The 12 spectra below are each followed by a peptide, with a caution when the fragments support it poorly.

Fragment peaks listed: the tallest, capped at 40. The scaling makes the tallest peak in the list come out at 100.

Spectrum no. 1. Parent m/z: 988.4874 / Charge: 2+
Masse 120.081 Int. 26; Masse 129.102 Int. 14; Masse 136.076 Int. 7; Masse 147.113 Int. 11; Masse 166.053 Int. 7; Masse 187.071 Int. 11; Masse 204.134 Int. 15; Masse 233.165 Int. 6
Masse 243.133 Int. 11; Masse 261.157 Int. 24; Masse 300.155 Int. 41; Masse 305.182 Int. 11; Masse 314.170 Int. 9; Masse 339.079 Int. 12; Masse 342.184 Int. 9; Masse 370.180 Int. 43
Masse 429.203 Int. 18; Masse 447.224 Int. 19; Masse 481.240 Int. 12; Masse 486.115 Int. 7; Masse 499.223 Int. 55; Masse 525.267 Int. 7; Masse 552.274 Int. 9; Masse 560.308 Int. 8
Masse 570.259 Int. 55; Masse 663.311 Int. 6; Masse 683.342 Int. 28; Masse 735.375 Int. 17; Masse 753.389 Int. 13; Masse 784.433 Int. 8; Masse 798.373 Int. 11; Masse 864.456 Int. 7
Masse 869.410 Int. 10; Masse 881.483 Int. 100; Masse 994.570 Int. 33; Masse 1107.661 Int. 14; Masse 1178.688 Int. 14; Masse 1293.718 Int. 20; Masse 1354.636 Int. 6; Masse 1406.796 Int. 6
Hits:
#1 DALFLIQDAIQQAGYTGK + an aluminium ion in place of three protons (+23.958 Da) (site open) (0.40)
Peak annotations: 300.155 is b3; 120.081 is imm. F; 447.224 is b4; 204.134 is y2; 129.102 is y1-H2O; 305.182 is y3; 187.071 is b2; 147.113 is y1; 560.308 is b5; 525.267 is y5; 136.076 is imm. Y

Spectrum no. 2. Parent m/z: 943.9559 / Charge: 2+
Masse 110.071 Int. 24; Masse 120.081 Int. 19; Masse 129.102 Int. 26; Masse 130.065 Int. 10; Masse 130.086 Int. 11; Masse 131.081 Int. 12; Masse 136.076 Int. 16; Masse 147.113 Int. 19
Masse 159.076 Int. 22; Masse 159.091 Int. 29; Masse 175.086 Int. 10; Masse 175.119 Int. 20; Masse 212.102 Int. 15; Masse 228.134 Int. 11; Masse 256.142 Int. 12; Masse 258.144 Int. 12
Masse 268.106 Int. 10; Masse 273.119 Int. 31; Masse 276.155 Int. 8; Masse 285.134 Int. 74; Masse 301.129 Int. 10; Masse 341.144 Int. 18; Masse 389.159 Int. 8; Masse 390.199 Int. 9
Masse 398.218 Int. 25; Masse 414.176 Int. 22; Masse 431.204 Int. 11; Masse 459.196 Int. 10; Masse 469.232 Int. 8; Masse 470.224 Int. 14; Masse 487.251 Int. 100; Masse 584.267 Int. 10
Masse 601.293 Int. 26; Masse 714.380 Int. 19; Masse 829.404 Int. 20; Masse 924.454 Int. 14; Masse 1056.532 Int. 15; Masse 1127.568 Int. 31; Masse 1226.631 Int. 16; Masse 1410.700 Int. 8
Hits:
#1 SANWW[+15.9949]VANIDLNPNEK (0.90)
Molecular formula: C84H123N23O27
Calculated monoisotopic mass: 1885.8959 Da
Peak annotations: 487.251 is y4; 1127.568 is y10; 273.119 is b3; 159.091 is imm. W; 129.102 is y1-H2O; 601.293 is y5; 159.076 is b2; 829.404 is y7; 147.113 is y1; 714.380 is y6; 341.144 is int PNE; 1226.631 is y11; 1056.532 is y9; 212.102 is int NP; 470.224 is y4-NH3; 131.081 is a2; 258.144 is y2-H2O; 431.204 is a4; 130.086 is y1-NH3; 228.134 is int NI; 459.196 is b4; 301.129 is int NW; 584.267 is y5-NH3; 390.199 is y3; 1410.700 is y12-H2O; 389.159 is int WW[+15.9949]; 276.155 is y2

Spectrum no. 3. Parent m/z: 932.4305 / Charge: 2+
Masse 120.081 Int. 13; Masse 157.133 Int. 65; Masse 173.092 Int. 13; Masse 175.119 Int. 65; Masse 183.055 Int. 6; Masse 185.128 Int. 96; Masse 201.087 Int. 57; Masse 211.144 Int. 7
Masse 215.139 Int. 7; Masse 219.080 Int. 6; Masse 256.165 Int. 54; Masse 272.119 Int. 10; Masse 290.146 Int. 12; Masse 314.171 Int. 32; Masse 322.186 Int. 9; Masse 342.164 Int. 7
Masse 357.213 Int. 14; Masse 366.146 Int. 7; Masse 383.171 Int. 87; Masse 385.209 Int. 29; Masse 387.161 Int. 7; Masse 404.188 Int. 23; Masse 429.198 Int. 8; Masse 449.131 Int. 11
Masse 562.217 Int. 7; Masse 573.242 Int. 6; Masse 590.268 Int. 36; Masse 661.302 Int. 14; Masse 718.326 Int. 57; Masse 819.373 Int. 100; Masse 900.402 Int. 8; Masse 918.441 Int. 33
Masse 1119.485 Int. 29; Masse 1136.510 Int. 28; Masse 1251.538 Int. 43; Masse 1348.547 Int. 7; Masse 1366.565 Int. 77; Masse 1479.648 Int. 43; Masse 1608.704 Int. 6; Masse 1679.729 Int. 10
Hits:
#1 ALAELDDW[+31.9898]VTGAWNDR (0.90)
Molecular formula: C81H118N22O29
Calculated monoisotopic mass: 1862.8435 Da
Peak annotations: 819.373 is y7; 185.128 is b2; 1366.565 is y11; 157.133 is a2; 175.119 is y1; 201.087 is int AE; 718.326 is y6; 256.165 is b3; 1479.648 is y12; 1251.538 is y10; 590.268 is y4; 918.441 is y8; 314.171 is int LAE; 385.209 is b4; 1119.485 is y9-NH3; 1136.510 is y9; 404.188 is y3; 357.213 is a4; 661.302 is y5; 173.092 is int AE-CO; 290.146 is y2; 449.131 is int DDW[+31.9898]; 1679.729 is y14; 429.198 is int AELD; 1348.547 is y11-H2O; 387.161 is y3-NH3; 562.217 is int LDDW[+31.9898]; 1608.704 is y13; 573.242 is y4-NH3

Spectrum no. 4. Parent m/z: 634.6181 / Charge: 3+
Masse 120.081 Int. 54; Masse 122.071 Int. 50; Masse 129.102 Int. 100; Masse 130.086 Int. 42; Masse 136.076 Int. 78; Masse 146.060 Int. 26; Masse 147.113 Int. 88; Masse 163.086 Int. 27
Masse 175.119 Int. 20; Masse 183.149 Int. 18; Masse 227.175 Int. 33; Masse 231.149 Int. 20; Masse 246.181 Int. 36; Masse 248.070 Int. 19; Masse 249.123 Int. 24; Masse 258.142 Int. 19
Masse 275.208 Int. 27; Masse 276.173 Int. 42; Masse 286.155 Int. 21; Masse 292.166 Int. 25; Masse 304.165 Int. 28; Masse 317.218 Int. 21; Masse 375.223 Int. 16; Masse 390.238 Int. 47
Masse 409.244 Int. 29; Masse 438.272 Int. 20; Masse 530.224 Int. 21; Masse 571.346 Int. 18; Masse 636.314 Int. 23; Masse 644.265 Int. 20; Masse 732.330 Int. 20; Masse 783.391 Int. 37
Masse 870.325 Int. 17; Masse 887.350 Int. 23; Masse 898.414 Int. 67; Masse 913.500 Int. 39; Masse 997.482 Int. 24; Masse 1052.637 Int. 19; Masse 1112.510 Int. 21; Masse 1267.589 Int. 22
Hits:
#1 W[+3.9949]LEDNQDVDSEEYKK (0.85)
Molecular formula: C81H120N20O33
Calculated monoisotopic mass: 1900.8327 Da
Peak annotations: 129.102 is y1-H2O; 147.113 is y1; 136.076 is imm. Y; 898.414 is y7; 130.086 is y1-NH3; 276.173 is a2; 783.391 is y6; 304.165 is b2; 275.208 is y2; 163.086 is a1; 292.166 is int YK; 997.482 is y8; 887.350 is b7-H2O; 530.224 is b4-H2O; 286.155 is b2-H2O; 1112.510 is y9; 644.265 is b5-H2O; 438.272 is y3

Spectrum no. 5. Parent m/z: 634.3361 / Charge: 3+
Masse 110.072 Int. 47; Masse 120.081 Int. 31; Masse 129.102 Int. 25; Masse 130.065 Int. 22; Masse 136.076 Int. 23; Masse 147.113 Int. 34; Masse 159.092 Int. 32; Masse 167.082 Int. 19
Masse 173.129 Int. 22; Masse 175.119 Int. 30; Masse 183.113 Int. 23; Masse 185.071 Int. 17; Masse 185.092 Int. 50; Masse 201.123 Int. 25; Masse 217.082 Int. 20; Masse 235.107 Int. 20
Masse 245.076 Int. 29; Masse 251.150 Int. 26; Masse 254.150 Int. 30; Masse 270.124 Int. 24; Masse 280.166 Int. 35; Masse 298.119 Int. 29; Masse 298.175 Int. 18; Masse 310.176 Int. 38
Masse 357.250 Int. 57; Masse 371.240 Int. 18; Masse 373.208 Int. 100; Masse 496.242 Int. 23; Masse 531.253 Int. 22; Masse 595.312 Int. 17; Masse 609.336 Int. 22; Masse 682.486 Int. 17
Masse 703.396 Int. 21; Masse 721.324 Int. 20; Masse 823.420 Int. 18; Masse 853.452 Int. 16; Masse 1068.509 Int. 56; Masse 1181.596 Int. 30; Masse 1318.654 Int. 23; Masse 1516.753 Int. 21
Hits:
#1 ISALPTHLSYDAAW[+3.9949]PVR (0.85)
Molecular formula: C87H133N23O25
Calculated monoisotopic mass: 1899.9843 Da
Peak annotations: 1068.509 is y9; 110.072 is imm. H; 159.092 is imm. W; 175.119 is y1; 1181.596 is y10; 254.150 is b3-H2O; 201.123 is b2; 1318.654 is y11; 136.076 is imm. Y; 183.113 is b2-H2O; 173.129 is a2; 1516.753 is y13; 703.396 is y6; 371.240 is y3

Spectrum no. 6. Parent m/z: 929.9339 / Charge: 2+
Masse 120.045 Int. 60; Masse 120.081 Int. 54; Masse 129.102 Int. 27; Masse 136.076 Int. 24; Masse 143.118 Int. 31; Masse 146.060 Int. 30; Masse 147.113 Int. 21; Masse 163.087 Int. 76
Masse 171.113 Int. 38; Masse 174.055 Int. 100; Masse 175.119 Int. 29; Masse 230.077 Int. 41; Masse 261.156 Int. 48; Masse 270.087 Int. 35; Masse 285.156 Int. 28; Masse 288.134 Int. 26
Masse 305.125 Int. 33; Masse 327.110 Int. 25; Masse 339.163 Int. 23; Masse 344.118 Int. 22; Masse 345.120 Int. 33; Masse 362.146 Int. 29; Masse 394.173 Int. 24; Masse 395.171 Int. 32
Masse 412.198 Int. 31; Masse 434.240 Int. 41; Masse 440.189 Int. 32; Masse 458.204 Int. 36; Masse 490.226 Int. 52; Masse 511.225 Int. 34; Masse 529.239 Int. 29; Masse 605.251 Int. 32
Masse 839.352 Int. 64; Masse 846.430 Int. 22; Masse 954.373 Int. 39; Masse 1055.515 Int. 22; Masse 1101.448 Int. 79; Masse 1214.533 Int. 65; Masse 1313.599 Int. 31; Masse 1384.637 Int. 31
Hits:
#1 W[+3.9949]NGLAVIFDSFDNDNK (0.90)
Molecular formula: C83H119N21O28
Calculated monoisotopic mass: 1857.8533 Da
Peak annotations: 1101.448 is y9; 163.087 is a1; 1214.533 is y10; 839.352 is y7; 120.081 is imm. F; 490.226 is y4; 261.156 is y2; 230.077 is int DN; 954.373 is y8; 171.113 is int GL; 458.204 is b4-NH3; 305.125 is b2; 345.120 is b3-NH3; 605.251 is y5; 143.118 is int GL-CO; 1313.599 is y11; 1384.637 is y12; 529.239 is b5-NH3; 362.146 is b3; 285.156 is int NGL; 129.102 is y1-H2O; 344.118 is int NDN; 147.113 is y1

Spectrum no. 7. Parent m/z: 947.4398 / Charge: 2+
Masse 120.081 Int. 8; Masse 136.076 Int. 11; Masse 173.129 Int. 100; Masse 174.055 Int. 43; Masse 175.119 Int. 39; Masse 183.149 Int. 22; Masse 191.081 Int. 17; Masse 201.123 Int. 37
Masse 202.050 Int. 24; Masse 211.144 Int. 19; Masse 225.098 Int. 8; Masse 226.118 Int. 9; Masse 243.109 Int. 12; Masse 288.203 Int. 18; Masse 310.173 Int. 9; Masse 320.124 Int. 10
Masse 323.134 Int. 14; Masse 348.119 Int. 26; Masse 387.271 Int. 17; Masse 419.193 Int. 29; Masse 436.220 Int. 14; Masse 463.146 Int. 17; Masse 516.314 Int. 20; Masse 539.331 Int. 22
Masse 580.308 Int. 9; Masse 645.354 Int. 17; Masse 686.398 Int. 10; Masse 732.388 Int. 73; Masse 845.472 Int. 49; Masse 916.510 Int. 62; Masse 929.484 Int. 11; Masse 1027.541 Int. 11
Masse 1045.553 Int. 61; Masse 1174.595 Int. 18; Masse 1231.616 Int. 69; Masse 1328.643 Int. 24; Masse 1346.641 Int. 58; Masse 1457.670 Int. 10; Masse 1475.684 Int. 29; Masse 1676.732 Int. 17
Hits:
#1 SIW[+31.9898]EDGEEALSEEVLR (0.90)
Molecular formula: C80H124N20O33
Calculated monoisotopic mass: 1892.8640 Da
Peak annotations: 173.129 is a2; 732.388 is y6; 1231.616 is y11; 916.510 is y8; 1045.553 is y9; 1346.641 is y12; 845.472 is y7; 175.119 is y1; 201.123 is b2; 419.193 is b3; 1475.684 is y13; 348.119 is int W[+31.9898]E; 1328.643 is y12-H2O; 516.314 is y4; 288.203 is y2; 1174.595 is y10; 387.271 is y3; 463.146 is int W[+31.9898]ED; 645.354 is y5; 1676.732 is y14-NH3; 1027.541 is y9-H2O; 1457.670 is y13-H2O; 320.124 is int W[+31.9898]E-CO

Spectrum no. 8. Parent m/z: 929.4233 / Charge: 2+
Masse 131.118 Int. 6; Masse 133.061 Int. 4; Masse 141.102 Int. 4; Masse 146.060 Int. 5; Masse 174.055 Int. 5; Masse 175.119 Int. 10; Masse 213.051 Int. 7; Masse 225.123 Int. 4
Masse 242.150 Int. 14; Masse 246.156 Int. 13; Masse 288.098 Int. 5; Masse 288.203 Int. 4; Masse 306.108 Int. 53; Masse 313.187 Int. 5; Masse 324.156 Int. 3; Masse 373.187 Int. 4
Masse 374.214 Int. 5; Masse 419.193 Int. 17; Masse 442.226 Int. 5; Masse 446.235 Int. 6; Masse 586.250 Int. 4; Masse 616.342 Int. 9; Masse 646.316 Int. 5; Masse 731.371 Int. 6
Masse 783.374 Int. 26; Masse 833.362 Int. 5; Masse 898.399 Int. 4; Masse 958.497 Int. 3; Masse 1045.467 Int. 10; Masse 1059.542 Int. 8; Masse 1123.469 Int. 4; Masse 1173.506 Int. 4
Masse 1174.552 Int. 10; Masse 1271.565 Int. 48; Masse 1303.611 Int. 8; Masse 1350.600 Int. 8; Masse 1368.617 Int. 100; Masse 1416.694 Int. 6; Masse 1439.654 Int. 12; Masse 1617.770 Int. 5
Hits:
#1 DW[+3.9949]IAPPEFDHAEAEAR (0.90)
Molecular formula: C82H116N22O28
Calculated monoisotopic mass: 1856.8329 Da
Peak annotations: 1368.617 is y12; 306.108 is b2; 1271.565 is y11; 783.374 is y7; 419.193 is b3; 246.156 is y2; 1439.654 is y13; 1045.467 is y9; 175.119 is y1; 1350.600 is y12-H2O; 446.235 is y4; 833.362 is b15-H2O 2+; 288.098 is b2-H2O; 646.316 is y6; 898.399 is y8; 586.250 is int PPEFD; 324.156 is int PPE

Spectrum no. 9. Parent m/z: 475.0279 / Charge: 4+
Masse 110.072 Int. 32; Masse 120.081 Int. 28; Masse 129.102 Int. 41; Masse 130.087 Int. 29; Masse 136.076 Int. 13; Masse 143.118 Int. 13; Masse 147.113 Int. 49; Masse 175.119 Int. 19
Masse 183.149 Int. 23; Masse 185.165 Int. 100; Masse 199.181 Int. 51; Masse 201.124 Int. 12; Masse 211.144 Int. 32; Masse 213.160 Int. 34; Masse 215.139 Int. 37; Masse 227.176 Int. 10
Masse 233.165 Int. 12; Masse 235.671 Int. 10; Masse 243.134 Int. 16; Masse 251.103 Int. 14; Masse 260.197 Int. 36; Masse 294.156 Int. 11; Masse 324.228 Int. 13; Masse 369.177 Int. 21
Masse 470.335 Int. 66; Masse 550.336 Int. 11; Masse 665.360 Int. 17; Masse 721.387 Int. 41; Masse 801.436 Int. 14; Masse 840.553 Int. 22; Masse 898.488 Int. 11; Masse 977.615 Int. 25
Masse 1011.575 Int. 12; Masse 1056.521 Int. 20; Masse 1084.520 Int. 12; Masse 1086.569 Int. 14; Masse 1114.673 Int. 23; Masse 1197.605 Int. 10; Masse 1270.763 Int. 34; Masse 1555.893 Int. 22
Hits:
#1 VLEN[+0.9840]GIGVHHSGILPLLK (0.90)
Molecular formula: C87H145N23O24
Calculated monoisotopic mass: 1896.0833 Da
Peak annotations: 185.165 is a2; 470.335 is y4; 199.181 is int IL-CO; 147.113 is y1; 129.102 is y1-H2O; 215.139 is int LE-CO; 260.197 is y2; 213.160 is b2; 1270.763 is y12; 110.072 is imm. H; 211.144 is int LP; 130.087 is y1-NH3; 977.615 is y9; 1114.673 is y10; 183.149 is int LP-CO; 1555.893 is y15; 840.553 is y8; 243.134 is int LE; 324.228 is int ILP; 294.156 is int GVH; 235.671 is y4 2+; 227.176 is int IL

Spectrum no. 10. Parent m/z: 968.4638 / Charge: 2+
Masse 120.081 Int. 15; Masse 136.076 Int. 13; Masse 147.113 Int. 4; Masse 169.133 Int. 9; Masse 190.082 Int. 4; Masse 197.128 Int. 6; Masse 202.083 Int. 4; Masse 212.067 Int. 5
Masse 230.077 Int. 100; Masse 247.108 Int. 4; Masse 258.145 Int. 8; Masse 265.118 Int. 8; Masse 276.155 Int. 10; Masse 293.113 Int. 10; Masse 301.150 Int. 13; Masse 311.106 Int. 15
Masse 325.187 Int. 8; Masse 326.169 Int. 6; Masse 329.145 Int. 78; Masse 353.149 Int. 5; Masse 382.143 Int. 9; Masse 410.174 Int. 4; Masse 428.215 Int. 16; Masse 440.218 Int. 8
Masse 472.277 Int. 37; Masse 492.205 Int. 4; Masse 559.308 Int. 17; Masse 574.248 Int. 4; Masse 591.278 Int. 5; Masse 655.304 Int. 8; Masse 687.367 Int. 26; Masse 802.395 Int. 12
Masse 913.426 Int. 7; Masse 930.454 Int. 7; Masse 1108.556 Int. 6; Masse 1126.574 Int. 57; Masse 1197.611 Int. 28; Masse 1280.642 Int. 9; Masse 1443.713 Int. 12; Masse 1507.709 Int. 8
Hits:
#1 DNVVYM[+15.9949]APVQDGASPVEK with an M+1 precursor (0.99)
Molecular formula: C83H131N21O30S
Calculated monoisotopic mass: 1933.9091 Da
Peak annotations: 230.077 is b2; 329.145 is b3; 1126.574 is y11; 472.277 is y4; 1197.611 is y12; 687.367 is y7; 559.308 is y5; 428.215 is b4; 311.106 is int YM[+15.9949]; 136.076 is imm. Y; 301.150 is a3; 802.395 is y8; 1443.713 is y14-CH4SO; 276.155 is y2; 382.143 is int YM[+15.9949]A; 1280.642 is y13-CH4SO; 169.133 is int PV-CO; 325.187 is int PVQ; 1507.709 is y14; 258.145 is y2-H2O; 913.426 is y9-NH3; 930.454 is y9; 326.169 is int PVE; 1108.556 is y11-H2O; 197.128 is int PV; 591.278 is b5; 212.067 is b2-H2O; 410.174 is int VYM[+15.9949]; 147.113 is y1; 574.248 is b5-NH3; 202.083 is a2

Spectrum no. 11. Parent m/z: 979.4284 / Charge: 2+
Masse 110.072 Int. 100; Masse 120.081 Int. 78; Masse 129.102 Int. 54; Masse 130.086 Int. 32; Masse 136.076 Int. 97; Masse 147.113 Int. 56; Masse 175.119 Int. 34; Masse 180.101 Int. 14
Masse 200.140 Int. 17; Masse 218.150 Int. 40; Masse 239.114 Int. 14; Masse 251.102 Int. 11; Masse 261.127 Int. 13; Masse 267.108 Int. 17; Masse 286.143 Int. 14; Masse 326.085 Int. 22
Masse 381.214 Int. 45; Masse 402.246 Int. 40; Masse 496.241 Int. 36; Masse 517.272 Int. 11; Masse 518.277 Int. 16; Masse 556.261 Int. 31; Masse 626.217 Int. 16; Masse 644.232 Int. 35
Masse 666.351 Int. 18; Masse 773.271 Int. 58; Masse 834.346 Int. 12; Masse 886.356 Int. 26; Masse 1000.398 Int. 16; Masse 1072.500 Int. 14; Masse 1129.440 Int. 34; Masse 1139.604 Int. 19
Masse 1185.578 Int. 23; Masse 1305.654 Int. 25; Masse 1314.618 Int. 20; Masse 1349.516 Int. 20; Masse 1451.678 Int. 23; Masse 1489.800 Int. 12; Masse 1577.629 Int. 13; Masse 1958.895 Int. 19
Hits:
#1 [+27.9949]-DDFTHELNEYGIDYAK (0.70)
Peak annotations: 110.072 is imm. H; 136.076 is imm. Y; 120.081 is imm. F; 773.271 is b6; 147.113 is y1; 129.102 is y1-H2O; 381.214 is y3; 218.150 is y2; 496.241 is y4; 644.232 is b5; 1129.440 is b9; 130.086 is y1-NH3; 886.356 is b7; 1185.578 is y10; 1451.678 is y12; 1349.516 is b11; 1314.618 is y11; 666.351 is y6; 200.140 is y2-H2O; 267.108 is int HE; 1000.398 is b8; 626.217 is b5-H2O; 239.114 is int TH; 1072.500 is y9; 1577.629 is b13

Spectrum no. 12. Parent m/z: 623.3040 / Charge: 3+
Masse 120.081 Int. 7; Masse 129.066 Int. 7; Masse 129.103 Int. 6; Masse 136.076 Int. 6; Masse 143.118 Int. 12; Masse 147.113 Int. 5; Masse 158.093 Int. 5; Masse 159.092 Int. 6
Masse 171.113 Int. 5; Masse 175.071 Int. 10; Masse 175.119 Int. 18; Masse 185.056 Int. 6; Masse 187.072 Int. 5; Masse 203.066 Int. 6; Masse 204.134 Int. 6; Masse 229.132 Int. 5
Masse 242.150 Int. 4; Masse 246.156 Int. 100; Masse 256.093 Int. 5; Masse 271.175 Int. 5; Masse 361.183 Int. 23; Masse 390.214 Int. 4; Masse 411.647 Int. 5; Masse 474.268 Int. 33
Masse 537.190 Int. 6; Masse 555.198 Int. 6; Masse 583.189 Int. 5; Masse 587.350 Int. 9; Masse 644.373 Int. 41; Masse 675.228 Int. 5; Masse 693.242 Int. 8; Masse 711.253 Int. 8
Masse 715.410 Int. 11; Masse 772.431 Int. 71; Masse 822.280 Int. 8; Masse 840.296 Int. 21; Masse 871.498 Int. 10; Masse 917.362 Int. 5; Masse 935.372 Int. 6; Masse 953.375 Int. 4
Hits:
#1 DSADGIATELVGAGLLDAR, carrying an aluminium ion in place of three protons (+23.958 Da) at an undetermined site (0.90)
Peak annotations: 246.156 is y2; 772.431 is y8; 644.373 is y6; 474.268 is y4; 361.183 is y3; 175.119 is y1; 143.118 is int GI-CO; 715.410 is y7; 871.498 is y9; 175.071 is a2; 587.350 is y5; 129.066 is int GA; 555.198 is a6; 185.056 is b2-H2O; 203.066 is b2; 187.072 is int DA; 171.113 is int GI; 158.093 is y1-NH3; 583.189 is b6; 229.132 is y2-NH3; 256.093 is b3-H2O; 242.150 is int GIA

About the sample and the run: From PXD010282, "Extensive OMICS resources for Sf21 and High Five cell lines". The study's record names Spodoptera frugiperda and Trichoplusia ni. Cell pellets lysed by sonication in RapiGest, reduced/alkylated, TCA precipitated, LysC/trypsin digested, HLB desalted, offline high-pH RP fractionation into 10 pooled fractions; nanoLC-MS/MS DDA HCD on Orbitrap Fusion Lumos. Digestion protease: trypsin. Where isotope peaks gave a fragment's charge, it was converted to its singly charged m/z.